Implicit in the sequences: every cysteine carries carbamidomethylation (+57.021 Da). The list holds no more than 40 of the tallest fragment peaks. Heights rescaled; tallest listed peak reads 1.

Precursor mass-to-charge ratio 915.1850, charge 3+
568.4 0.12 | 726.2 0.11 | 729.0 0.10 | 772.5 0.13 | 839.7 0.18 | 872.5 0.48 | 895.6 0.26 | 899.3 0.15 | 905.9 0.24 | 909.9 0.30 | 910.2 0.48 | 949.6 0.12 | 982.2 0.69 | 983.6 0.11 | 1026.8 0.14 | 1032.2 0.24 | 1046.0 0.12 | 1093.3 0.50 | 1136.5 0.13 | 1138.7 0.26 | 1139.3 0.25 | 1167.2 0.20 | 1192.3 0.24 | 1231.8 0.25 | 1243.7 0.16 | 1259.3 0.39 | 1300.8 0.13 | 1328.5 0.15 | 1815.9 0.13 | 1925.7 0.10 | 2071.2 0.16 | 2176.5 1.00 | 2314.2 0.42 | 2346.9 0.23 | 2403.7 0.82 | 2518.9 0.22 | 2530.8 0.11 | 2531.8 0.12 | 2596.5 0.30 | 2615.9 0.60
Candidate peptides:
#1 KVLGAVNVPLIVWGVGNPQKDEAVLK: tentative, 60%
Neutral mass: 2742.533 Da
Fragment annotation: [(568.4, "b6"), (772.5, "b22^3"), (839.7, "y24^3"), (982.2, "y18^2"), (1026.8, "b20-H2O^2"), (1093.3, "b21^2"), (2176.5, "y20"), (2403.7, "y23"), (2615.9, "y25")]

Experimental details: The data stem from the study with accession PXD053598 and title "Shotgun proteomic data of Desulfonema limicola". Sampled organism(s): Desulfonema limicola str. Jadebusen. Experimental condition: strain: Jadebusen; material: cells; extract: whole-cell urea/thiourea lysate, tryptic in-solution digest (shotgun). Digestion was done with trypsin. What were the spectra measured on? Bruker Daltonics amaZon series. Fragment masses are of low resolution, good to about 0.5 m/z.